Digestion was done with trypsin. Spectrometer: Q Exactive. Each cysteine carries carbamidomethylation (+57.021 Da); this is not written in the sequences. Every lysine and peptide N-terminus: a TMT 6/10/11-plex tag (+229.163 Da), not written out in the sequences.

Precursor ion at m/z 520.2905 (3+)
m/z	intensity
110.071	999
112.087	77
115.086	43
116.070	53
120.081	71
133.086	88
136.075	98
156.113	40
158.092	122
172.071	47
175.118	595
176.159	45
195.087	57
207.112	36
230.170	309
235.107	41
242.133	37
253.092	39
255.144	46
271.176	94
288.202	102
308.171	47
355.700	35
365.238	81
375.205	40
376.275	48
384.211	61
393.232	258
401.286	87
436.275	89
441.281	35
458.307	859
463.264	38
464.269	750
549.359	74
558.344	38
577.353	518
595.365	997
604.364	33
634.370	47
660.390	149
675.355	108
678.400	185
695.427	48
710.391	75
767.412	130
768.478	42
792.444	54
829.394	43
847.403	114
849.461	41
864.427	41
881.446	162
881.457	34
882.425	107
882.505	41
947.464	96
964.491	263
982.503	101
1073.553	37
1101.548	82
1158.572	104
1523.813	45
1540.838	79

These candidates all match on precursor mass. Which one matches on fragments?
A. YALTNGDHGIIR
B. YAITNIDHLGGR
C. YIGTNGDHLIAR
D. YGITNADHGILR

A, which is YALTNGDHGIIR. b and y ions matched to peaks: 20 for A, 10 for B, 2 for C and 12 for D.

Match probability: 99%
Fragment annotation:
110.071	imm. H
595.365	y5
458.307	y4
464.269	b2
175.118	y1
577.353	b3
230.170	tag ion
964.491	b7
393.232	b1
678.400	b4
660.390	b4-18
767.412	y7
158.092	y1-17
1158.572	b9
288.202	y2
982.503	y9
136.075	imm. Y
947.464	b7-17
271.176	y2-17
436.275	a2
401.286	y3
1101.548	b8
365.238	a1
112.087	imm. R-17
710.391	y6
549.359	a3
384.211	y7(2+)
195.087	int(HG)
792.444	b5
308.171	int(HGI)
172.071	int(NG)
849.461	b6
864.427	y8-17
375.205	y7-18(2+)
253.092	int(DH)
1073.553	a8
441.281	y4-17
355.700	y6(2+)
881.457	y8